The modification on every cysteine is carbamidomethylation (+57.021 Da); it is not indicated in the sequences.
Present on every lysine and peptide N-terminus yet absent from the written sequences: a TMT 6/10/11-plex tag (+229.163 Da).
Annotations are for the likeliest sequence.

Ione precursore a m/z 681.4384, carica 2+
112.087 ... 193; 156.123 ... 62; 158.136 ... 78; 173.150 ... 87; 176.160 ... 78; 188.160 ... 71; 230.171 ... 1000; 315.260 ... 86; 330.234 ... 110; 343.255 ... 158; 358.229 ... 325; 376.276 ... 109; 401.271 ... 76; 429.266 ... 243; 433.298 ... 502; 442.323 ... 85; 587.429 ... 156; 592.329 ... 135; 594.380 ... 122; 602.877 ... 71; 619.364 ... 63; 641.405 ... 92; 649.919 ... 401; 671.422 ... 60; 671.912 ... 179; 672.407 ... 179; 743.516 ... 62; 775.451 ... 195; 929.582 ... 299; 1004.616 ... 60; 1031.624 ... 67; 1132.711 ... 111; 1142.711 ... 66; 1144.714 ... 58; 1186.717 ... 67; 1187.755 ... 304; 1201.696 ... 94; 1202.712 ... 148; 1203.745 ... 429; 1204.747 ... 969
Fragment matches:
376.276	y1 +K
433.298	y2 +G
619.364	y4 +AD
775.451	y6 +GV
587.429	b1 +K
743.516	b3 +GV
929.582	b5 +AD
230.171	intact tag
Best match: KGVADGK
Posterior probability: 99%
PTMs: only the fixed ones; Chemical formula: C52[13C]12H111N12[15N]3O16; Error: -1.8 ppm; Intensity explained: 31%; Bond coverage: 4 of 6; Protein's organism: Synechococcus elongatus; Observed mass: 1360.862 Da; Residues the ladder does not order: G2-V3, A4-D5

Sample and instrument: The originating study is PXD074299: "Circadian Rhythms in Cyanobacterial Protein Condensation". Source organism: Synechococcus elongatus PCC 7942 = FACHB-805. The sample: strain: PCC 7942; time: dusk; extract: insoluble pellet fraction. The peptides come from proteins digested with trypsin. Instrument and fragmentation method: Orbitrap Fusion Lumos, HCD.